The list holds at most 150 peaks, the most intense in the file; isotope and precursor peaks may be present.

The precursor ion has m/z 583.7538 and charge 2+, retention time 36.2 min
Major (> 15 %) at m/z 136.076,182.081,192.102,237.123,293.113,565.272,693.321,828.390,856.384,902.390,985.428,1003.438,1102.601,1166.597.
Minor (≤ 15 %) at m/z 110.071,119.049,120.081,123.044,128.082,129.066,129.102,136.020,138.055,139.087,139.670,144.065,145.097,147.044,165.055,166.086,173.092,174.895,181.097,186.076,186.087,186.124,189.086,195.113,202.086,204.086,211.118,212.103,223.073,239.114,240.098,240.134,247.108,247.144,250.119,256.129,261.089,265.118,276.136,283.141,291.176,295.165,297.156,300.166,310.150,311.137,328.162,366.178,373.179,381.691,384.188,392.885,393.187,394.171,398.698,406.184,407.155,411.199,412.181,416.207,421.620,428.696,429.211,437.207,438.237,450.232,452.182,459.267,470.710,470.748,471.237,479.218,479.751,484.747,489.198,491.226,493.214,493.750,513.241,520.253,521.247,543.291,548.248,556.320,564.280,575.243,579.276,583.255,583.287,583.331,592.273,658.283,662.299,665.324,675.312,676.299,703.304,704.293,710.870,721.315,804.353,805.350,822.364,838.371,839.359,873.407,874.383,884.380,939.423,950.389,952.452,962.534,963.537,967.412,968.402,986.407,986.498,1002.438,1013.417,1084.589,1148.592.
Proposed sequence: YTGKENYEY (confidence 0.99)
Modified residues: none
Calculated mass: 1165.4928 Da
Precursor error: +0.2 ppm
Matched intensity: 39%
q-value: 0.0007
Organism: Homo sapiens
Measured neutral mass: 1165.493 Da
Residues whose order the peaks leave open: G3-K4
Fragment matches:
182.081 → y(1)+
902.390 → y(7)+
1003.438 → y(8)+
265.118 → b(2)+
450.232 → b(4)+
579.276 → b(5)+
693.321 → b(6)+
856.384 → b(7)+
428.696 → b(7)++
985.428 → b(8)+
493.214 → b(8)++
293.113 → y(2)-H2O+
884.380 → y(7)-H2O+
986.407 → y(8)-NH3+
247.108 → b(2)-H2O+
675.312 → b(6)-H2O+
676.299 → b(6)-NH3+
838.371 → b(7)-H2O+
839.359 → b(7)-NH3+
967.412 → b(8)-H2O+
968.402 → b(8)-NH3+
237.123 → a(2)+
665.324 → a(6)+
828.390 → a(7)+
575.243 → precursor-NH3++
407.155 → ENY internal
429.211 → GKEN internal
136.076 → Y immonium

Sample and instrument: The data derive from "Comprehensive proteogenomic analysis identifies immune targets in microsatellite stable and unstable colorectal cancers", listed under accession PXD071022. The sample analysed here came from Homo sapiens. Sample conditions: material: primary tumor tissue (colon); clinical group: colorectal adenocarcinoma; extract: HLA class I peptides (W6/32 immunoprecipitation). The peptides were not produced by a protease digestion step. Instrument used: Orbitrap Ascend.